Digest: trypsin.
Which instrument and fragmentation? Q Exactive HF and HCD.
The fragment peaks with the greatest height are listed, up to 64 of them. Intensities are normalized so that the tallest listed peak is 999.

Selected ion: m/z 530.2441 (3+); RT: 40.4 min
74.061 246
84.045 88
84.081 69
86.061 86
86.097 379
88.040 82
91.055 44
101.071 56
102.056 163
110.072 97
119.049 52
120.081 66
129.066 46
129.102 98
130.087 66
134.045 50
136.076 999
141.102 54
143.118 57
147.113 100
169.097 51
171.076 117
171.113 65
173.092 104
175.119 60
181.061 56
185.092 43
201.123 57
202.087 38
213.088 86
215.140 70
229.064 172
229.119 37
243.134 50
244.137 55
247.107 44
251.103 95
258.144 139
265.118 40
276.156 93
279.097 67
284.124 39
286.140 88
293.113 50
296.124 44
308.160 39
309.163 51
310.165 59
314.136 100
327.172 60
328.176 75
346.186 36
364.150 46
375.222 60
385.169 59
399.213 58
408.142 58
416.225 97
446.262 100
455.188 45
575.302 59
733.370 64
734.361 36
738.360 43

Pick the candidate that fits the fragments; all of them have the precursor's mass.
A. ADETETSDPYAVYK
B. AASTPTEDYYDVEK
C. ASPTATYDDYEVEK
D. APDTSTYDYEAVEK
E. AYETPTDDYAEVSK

D, sequence APDTSTYDYEAVEK. Counting the matched b and y ions gives 2 for A, 4 for B, 4 for C, 10 for D and 3 for E.

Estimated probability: 0.99
Ion assignments:
- y1++, 74.061
- immonium E-H2O, 84.045
- immonium K-NH3, 84.081
- immonium D, 88.040
- immonium E, 102.056
- y1-H2O, 129.102
- y1-NH3, 130.087
- immonium Y, 136.076
- a2, 141.102
- y1, 147.113
- b2, 169.097
- y2-H2O, 258.144
- y2, 276.156
- b3, 284.124
- PDT-H2O internal, 296.124
- PDT internal, 314.136
- YEA internal, 364.150
- y3, 375.222
- b4, 385.169
- DYE internal, 408.142
- y4, 446.262
- y5, 575.302
- y6, 738.360